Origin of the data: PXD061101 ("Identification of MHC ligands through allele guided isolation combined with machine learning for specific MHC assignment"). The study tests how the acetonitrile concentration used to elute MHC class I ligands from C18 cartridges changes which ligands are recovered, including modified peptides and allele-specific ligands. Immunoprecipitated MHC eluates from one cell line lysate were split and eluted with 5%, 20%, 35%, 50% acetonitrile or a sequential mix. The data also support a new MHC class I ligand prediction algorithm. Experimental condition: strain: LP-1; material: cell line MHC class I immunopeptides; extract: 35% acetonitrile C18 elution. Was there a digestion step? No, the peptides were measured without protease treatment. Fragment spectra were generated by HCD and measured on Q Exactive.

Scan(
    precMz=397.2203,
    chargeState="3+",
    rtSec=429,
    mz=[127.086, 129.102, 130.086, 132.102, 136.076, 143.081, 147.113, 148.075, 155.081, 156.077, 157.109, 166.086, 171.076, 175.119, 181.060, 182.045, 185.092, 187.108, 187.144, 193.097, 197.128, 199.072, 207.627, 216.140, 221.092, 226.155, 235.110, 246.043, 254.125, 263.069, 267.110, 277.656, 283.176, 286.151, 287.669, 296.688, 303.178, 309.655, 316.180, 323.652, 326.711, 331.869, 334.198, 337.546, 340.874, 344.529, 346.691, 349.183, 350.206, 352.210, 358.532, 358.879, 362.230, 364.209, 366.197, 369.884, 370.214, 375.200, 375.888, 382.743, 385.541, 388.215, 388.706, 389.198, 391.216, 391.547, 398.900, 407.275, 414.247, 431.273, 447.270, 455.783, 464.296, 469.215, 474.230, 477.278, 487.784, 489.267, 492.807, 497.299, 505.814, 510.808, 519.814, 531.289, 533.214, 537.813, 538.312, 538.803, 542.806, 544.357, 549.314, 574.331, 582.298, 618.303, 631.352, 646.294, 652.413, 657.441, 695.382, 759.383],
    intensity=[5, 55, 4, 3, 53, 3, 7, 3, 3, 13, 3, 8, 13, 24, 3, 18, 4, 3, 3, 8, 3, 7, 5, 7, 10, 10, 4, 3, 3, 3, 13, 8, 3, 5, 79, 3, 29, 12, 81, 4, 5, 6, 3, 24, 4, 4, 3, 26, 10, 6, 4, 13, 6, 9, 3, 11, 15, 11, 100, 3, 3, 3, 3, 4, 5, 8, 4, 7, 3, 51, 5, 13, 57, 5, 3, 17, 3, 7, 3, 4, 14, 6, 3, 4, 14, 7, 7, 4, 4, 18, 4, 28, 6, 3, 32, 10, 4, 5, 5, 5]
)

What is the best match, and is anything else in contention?
DM[Oxidation]NRLLKQR 99%

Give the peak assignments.
175.12 → y1
303.18 → y2
431.27 → y3
216.14 → y3++
544.36 → y4
657.44 → y5
407.28 → y6++
464.30 → y7++
537.81 → y8++
358.88 → y8+++
263.07 → b2
533.21 → b4
267.11 → b4++
646.29 → b5
323.65 → b5++
759.38 → b6
157.11 → y1-H2O
286.15 → y2-NH3
414.25 → y3-NH3
207.63 → y3-NH3++
455.78 → y7-NH3++
505.81 → y8-CH4SO++
199.07 → b2-CH4SO
469.22 → b4-CH4SO
582.30 → b5-CH4SO
695.38 → b6-CH4SO
618.30 → a5
375.89 → parent-CH4SO+++
391.22 → parent-H2O+++
391.55 → parent-NH3+++
538.31 → y8++ 13C